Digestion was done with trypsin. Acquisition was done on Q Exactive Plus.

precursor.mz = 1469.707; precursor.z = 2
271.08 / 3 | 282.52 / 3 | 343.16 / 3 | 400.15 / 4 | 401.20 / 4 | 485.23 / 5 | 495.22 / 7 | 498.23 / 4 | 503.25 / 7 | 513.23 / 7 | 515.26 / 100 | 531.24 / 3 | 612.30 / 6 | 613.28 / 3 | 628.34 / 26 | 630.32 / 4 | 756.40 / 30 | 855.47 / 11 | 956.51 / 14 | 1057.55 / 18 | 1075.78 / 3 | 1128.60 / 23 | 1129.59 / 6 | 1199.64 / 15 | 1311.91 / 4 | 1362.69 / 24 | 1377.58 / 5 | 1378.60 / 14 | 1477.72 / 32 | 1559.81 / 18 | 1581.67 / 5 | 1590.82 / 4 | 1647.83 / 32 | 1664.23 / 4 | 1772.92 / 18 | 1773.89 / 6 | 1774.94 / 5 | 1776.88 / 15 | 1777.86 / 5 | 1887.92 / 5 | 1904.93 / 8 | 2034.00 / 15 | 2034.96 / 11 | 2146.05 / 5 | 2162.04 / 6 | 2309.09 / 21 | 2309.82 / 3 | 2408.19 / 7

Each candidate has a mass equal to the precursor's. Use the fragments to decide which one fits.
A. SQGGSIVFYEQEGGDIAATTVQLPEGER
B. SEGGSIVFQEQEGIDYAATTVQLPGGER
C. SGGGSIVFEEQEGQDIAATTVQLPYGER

Answer: B

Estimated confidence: 0.99
Peak assignments: b_5-H2O 400.15, y_5-NH3 498.23, a_6 503.25, b_6-H2O 513.23, y_5 515.26, b_6 531.24, b_7-H2O 612.30, y_6 628.34, y_7 756.40, y_8 855.47, y_9 956.51, y_10 1057.55, y_11 1128.60, y_12 1199.64, y_13 1362.69, y_14 1477.72, y_15 1590.82, y_16 1647.83, y_17 1776.88, y_18-NH3 1887.92, y_18 1904.93, y_19 2034.00, y_20 2162.04, y_21 2309.09, y_22 2408.19